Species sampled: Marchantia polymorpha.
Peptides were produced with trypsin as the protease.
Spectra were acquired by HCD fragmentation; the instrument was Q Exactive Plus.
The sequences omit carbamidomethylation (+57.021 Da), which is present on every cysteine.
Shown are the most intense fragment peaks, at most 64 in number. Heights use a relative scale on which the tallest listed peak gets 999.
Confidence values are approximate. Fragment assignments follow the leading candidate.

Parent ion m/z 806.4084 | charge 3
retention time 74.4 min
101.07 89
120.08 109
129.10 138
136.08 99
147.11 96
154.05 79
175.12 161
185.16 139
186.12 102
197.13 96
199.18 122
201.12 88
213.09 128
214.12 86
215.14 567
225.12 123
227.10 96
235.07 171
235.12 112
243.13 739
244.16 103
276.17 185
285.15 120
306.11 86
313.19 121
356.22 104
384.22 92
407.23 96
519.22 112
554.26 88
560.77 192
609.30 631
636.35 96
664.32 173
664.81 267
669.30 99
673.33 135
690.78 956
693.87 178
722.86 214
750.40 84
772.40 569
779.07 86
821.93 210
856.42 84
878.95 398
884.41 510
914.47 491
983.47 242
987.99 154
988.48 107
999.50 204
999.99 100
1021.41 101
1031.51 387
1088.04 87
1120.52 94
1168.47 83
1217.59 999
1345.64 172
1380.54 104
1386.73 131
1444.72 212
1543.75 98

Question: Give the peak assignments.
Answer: 175.12 -> y1 +R, 276.17 -> y2 +T, 884.41 -> y8, 983.47 -> y9 +V, 1120.52 -> y10 +H, 560.77 -> y10²⁺, 1217.59 -> y11 +P, 609.30 -> y11²⁺, 1345.64 -> y12 +Q, 673.33 -> y12²⁺, 1444.72 -> y13 +V, 722.86 -> y13²⁺, 772.40 -> y14²⁺ +V, 821.93 -> y15²⁺ +V, 878.95 -> y16²⁺ +N, 914.47 -> y17²⁺ +A, 987.99 -> y18²⁺ +M[+15.9949], 1031.51 -> y19²⁺ +S, 1088.04 -> y20²⁺ +L, 243.13 -> b2 +EL, 356.22 -> b3 +L, 664.32 -> y12-H2O²⁺, 664.81 -> y12-NH3²⁺, 999.50 -> y19-CH4SO²⁺, 225.12 -> b2-H2O, 856.42 -> b8-H2O, 215.14 -> a2, 186.12 -> internal NV-CO, 201.12 -> internal LS, 214.12 -> internal NV, 235.07 -> internal SM[+15.9949], 235.12 -> internal PH, 285.15 -> internal ANV, 306.11 -> internal SM[+15.9949]A, 313.19 -> internal NVV, 384.22 -> internal ANVV, 101.07 -> imm Q, 136.08 -> imm Y

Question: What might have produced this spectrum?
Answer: ELLSM[+15.9949]ANVVVQPHVGSATYETR
Confidence in the match: very strong
Also possible: none

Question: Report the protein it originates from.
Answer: Glyoxylate reductase (Mp_1g19670, A0AAF6ARZ9), residues 307 to 328.